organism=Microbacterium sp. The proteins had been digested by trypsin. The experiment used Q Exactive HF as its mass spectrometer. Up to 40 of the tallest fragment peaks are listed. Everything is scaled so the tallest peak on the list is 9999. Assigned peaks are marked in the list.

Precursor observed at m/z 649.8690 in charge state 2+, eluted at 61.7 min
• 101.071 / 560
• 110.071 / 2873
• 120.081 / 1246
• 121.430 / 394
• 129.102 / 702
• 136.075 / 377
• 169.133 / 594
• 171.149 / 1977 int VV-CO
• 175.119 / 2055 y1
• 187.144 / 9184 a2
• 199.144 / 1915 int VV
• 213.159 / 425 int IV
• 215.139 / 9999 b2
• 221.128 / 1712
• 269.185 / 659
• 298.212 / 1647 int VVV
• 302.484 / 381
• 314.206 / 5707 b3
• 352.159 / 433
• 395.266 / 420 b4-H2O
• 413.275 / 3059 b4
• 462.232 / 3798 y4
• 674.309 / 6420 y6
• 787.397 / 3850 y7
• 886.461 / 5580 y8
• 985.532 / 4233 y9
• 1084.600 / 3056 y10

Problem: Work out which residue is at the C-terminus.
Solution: Residue: arginine (R).

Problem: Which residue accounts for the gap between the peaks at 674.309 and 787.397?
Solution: It works out to 113.088, which fits leucine or isoleucine (L/I) (residue mass 113.084).

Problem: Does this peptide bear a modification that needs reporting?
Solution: None to report.

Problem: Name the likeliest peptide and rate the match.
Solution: TIVVVIPDTGER (almost certain, 99%)

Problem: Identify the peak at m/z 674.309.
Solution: For m/z 674.309, the assignment is y6: the last 6 residues (PDTGER), charge 1+.

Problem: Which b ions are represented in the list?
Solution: b2, b3 and b4.